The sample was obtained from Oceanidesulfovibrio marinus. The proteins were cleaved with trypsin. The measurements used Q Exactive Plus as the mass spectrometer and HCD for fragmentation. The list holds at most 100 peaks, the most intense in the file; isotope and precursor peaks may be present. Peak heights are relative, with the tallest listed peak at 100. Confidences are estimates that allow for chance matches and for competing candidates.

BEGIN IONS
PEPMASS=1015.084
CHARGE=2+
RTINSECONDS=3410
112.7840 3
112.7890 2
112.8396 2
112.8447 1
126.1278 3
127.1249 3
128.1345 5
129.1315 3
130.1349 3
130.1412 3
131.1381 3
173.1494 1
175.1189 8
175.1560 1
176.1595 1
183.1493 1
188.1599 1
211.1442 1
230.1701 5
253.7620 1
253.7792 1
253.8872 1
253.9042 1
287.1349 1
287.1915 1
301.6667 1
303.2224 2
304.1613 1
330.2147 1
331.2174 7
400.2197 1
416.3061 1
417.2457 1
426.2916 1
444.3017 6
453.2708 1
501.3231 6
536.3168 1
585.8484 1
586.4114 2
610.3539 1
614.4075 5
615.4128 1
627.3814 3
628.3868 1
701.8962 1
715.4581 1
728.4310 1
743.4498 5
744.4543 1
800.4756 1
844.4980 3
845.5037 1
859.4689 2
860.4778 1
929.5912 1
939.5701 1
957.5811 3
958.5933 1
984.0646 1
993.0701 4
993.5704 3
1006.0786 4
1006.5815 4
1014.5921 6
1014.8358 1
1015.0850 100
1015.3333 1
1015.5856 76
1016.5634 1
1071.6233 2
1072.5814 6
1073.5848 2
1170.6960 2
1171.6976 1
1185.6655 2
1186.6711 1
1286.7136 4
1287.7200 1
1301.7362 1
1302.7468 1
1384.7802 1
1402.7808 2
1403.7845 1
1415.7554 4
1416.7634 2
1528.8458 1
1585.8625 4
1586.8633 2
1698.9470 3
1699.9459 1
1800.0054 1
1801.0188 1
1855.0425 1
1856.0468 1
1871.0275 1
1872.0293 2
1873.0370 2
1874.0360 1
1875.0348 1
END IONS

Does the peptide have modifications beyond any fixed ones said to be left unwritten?
Yes. To be listed: a TMT 6/10/11-plex tag on the N-terminus.

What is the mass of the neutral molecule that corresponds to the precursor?
2028.153 Da. Working: subtract the proton mass 1.00728 from the m/z, then multiply by 2.

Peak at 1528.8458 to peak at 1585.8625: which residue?
Gap: 57.0167 | Match: glycine (G) | Residue mass: 57.0215

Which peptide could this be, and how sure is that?
(+229.16)-TLGIETLGGVMTPLIER
Confidence: 0.99
Alternatives: nothing close

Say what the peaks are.
175.1189 y1, 304.1613 y2, 417.2457 y3, 627.3814 y5, 728.4310 y6, 859.4689 y7, 1072.5814 y10, 1185.6655 y11, 1286.7136 y12, 1415.7554 y13, 1528.8458 y14, 1585.8625 y15, 1698.9470 y16, 331.2174 b1, 444.3017 b2, 501.3231 b3, 614.4075 b4, 743.4498 b5, 844.4980 b6, 957.5811 b7, 1071.6233 b9, 1170.6960 b10, 1301.7362 b11, 1402.7808 b12, 1855.0425 b16, 287.1349 y2-NH3, 400.2197 y3-NH3, 610.3539 y5-NH3, 426.2916 b2-H2O, 939.5701 b7-H2O, 1384.7802 b12-H2O, 303.2224 a1, 416.3061 a2, 586.4114 a4, 715.4581 a5, 929.5912 a7, 1006.0786 parent-H2O^2, 1015.0850 parent^2, 183.1493 int(PL-CO), 211.1442 int(PL), 453.2708 int(PLIE), 230.1701 cleaved tag, 126.1278 reporter ion, 127.1249 reporter ion, 128.1345 reporter ion, 129.1315 reporter ion, 130.1349 reporter ion, 130.1412 reporter ion, 131.1381 reporter ion, 615.4128 b4+i, 628.3868 y5+i, 744.4543 b5+i, 845.5037 b6+i, 860.4778 y7+i, 1006.5815 parent-H2O^2+i, 1015.5856 parent^2+i, 1073.5848 y10+i, 1171.6976 b10+i, 1186.6711 y11+i, 1287.7200 y12+i, 1302.7468 b11+i, 1403.7845 b12+i, 1416.7634 y13+i, 1586.8633 y15+i, 1699.9459 y16+i, 1856.0468 b16+i

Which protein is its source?
Chaperone protein DnaK (dnaK, A0A6P1ZEN0), residues 392 to 408.